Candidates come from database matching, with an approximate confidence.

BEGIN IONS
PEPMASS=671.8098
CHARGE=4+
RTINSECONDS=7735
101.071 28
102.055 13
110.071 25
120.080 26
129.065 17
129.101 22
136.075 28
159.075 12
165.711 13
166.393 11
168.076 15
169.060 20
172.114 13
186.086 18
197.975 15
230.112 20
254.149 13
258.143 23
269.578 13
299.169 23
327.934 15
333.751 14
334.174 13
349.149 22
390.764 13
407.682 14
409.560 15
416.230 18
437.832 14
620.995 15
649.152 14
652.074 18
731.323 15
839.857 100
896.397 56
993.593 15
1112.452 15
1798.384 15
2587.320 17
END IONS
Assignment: QGYIMATQIGQIMHAMEQDFDEK
Probability: 60%
Other possibilities: something else (40%)
What each peak is:
y14(2+) 839.857
y15(2+) 896.397
imm Y 136.075
a1 101.071
imm F 120.080
imm H 110.071
QIG internal 299.169
y2-H2O 258.143
y1-H2O 129.101
b3 349.149
TQ internal 230.112
b2-NH3 169.060
b2 186.086
b2-H2O 168.076
y9 1112.452
GYI internal 334.174
imm E 102.055

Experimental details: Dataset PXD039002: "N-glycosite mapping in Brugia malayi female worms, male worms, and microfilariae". The material is from Brugia malayi. Sample details: material: whole worms; time: adult female; treatment: PNGase F deglycosylation in 18O water; extract: total tryptic peptides (no enrichment). Proteolysis was carried out with trypsin. MS2 spectra: HCD, acquired on Q Exactive.